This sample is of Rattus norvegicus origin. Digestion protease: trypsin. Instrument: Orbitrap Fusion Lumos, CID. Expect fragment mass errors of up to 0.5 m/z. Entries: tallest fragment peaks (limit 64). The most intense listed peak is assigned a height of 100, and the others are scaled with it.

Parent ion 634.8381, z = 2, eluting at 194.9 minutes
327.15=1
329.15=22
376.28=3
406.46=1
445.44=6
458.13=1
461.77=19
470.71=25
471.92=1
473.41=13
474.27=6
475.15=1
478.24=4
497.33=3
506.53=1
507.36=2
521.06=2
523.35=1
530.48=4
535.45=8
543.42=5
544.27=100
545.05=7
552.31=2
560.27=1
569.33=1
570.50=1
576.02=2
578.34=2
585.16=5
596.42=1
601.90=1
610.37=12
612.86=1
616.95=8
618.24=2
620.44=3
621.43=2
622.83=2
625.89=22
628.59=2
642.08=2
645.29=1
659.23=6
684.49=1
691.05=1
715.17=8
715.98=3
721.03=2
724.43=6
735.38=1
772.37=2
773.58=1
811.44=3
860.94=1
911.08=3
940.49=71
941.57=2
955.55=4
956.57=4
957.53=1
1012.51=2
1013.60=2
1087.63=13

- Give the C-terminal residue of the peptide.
  Y (tyrosine).

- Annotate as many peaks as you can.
  y2 at 329.15; b3 at 497.33; b4 at 610.37; precursor-H2O^2 at 625.89; y5 at 659.23; b5 at 724.43; y6 at 772.37; b6 at 811.44; b7 at 940.49; b7 M+1 at 941.57; b8 at 1087.63

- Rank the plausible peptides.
  [+229.1629]-GPLINSEFY
Conf.: high, 99%
Next best: none